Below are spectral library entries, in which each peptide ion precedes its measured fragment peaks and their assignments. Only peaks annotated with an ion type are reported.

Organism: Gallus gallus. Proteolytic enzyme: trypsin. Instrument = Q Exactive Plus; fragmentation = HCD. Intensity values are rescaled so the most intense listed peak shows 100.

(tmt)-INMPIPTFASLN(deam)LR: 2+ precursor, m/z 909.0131
<peaks>
[120.081,3] = F immonium,
[158.092,3] = y(1)-NH3,
[175.119,14] = y(1),
[230.169,21] = tag ion,
[271.175,6] = y(2)-NH3,
[288.202,100] = y(2),
[315.258,10] = a(1),
[343.253,9] = b(1),
[346.173,3] = int. PTF,
[403.228,8] = y(3),
[457.296,19] = b(2),
[560.339,12] = a(3),
[588.338,17] = b(3),
[685.389,6] = b(4),
[770.476,5] = a(5),
[798.470,21] = b(5),
[996.559,3] = b(7),
[1019.545,4] = y(9),
[1229.663,8] = y(11),
[1529.803,11] = b(12)
</peaks>
How sure: firm, 99%

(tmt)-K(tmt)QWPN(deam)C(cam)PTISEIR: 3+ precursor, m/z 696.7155
<peaks>
[102.055,14] = E immonium,
[133.043,6] = C(cam) immonium,
[158.092,9] = y(1)-NH3,
[159.092,6] = W immonium,
[175.119,43] = y(1),
[230.170,65] = tag ion,
[288.202,49] = y(2),
[294.217,11] = b(1)++,
[358.246,44] = b(2)++,
[373.117,5] = int. PN(deam)C(cam),
[451.286,46] = b(3)++,
[504.278,6] = y(4),
[557.325,100] = b(5)++,
[587.428,8] = b(1),
[594.294,8] = y(10)++,
[617.362,6] = y(5),
[637.340,27] = b(6)++,
[690.718,8] = p-H2O+++,
[691.044,7] = p-NH3+++,
[715.488,8] = b(2),
[727.389,9] = b(8)-H2O++,
[815.459,32] = y(7),
[873.579,7] = a(3),
[900.969,10] = b(11)++,
[975.490,65] = y(8),
[1090.523,11] = y(9),
[1187.573,37] = y(10)
</peaks>
How sure: firm, 99%

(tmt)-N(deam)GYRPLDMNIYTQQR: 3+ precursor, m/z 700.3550
<peaks>
[101.071,11] = Q immonium,
[104.053,9] = M immonium,
[112.087,15] = R-NH3 immonium,
[136.076,25] = Y immonium,
[158.092,13] = y(1)-NH3,
[175.119,50] = y(1),
[230.170,80] = tag ion,
[286.150,11] = y(2)-NH3,
[303.177,7] = y(2),
[326.171,15] = int. PLD,
[345.196,100] = b(1),
[361.194,21] = b(4)++,
[377.193,8] = int. GYR,
[401.208,13] = b(5)-NH3++,
[402.219,10] = b(2),
[466.264,7] = b(6)++,
[523.776,63] = b(7)++,
[532.280,13] = y(4),
[537.278,6] = a(3),
[565.279,10] = b(3),
[646.317,36] = b(9)++,
[694.347,9] = p-H2O+++,
[695.348,27] = y(5),
[702.860,30] = b(10)++,
[704.357,30] = b(4)-NH3,
[784.396,20] = b(11)++,
[808.426,11] = y(6),
[825.906,8] = b(12)-H2O++,
[877.933,91] = y(14)++,
[905.449,6] = y(7)-NH3,
[922.469,14] = y(7),
[1029.510,9] = b(7)-NH3,
[1053.513,52] = y(8),
[1168.542,12] = y(9),
[1378.671,24] = y(11)
</peaks>
How sure: firm, 99%

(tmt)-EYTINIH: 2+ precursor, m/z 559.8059
<peaks>
[110.071,73] = H immonium,
[136.076,2] = Y immonium,
[156.077,100] = y(1),
[200.139,1] = int. IN-CO,
[228.134,2] = int. IN,
[230.170,16] = tag ion,
[251.150,2] = y(2)-H2O,
[269.160,6] = y(2),
[331.218,2] = a(1),
[359.212,10] = b(1),
[383.200,1] = y(3),
[494.283,3] = a(2),
[522.276,16] = b(2),
[595.332,5] = a(3),
[605.312,10] = b(3)-H2O,
[623.323,40] = b(3),
[708.411,6] = a(4),
[718.395,5] = b(4)-H2O,
[736.406,26] = b(4),
[822.453,10] = a(5),
[833.422,2] = b(5)-NH3,
[850.449,56] = b(5),
[935.533,3] = a(6),
[963.538,7] = b(6)
</peaks>
How sure: firm, 98%